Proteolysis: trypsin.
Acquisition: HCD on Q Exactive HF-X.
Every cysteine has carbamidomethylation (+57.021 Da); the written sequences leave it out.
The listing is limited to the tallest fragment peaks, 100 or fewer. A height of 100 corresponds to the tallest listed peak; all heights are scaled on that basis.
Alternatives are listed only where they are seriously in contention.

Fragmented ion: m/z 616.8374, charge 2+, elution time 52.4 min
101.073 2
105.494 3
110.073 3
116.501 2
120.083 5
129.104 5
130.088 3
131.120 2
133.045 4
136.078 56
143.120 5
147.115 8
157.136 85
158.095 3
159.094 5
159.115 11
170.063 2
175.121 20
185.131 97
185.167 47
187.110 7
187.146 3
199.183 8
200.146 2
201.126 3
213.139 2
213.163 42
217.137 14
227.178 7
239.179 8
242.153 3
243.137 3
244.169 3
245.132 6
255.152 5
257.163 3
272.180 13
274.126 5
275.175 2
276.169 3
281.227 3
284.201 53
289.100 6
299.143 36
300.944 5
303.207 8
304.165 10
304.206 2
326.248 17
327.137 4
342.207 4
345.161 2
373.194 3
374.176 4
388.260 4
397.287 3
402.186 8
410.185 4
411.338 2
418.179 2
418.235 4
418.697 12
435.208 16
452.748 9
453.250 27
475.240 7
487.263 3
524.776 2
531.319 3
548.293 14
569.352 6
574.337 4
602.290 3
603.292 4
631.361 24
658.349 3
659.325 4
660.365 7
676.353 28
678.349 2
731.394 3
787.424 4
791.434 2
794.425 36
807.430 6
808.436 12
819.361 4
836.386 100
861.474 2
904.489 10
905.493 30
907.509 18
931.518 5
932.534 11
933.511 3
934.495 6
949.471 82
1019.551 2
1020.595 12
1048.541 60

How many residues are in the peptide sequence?
Residue count: 10.

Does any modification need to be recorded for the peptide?
No, nothing to report.

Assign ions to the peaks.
{"y1+ +R": 175.12, "y2+ +E": 304.17, "y3+ +M": 435.21, "y4+ +L": 548.29, "y5+ +Q": 676.35, "y6+ +C": 836.39, "y6++": 418.70, "y7+ +I": 949.47, "y7++": 475.24, "y8+ +V": 1048.54, "y8++": 524.78, "b2+ +AI": 185.13, "b3+ +V": 284.20, "b4+ +I": 397.29, "y1-NH3+": 158.10, "y3-NH3+": 418.18, "y5-H2O+": 658.35, "y5-NH3+": 659.33, "y6-NH3+": 819.36, "y6-NH3++": 410.19, "a2+": 157.14, "internal-QL": 242.15, "internal-IC": 274.13, "internal-CQ": 289.10, "internal-VIC": 373.19, "internal-LME": 374.18, "internal-ICQ": 402.19, "imm Q": 101.07, "imm C(cam)": 133.05}

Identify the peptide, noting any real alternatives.
AIVICQLMER
Certainty: 99%
Probably co-isolated: VLILYGGGSVVR, charge 2, m/z 616.88; its peaks: b2+ 213.16, b3+ 326.25, y6+ 574.34, y7+ 631.36, y8+ 794.43, y9+ 907.51, y10+ 1020.60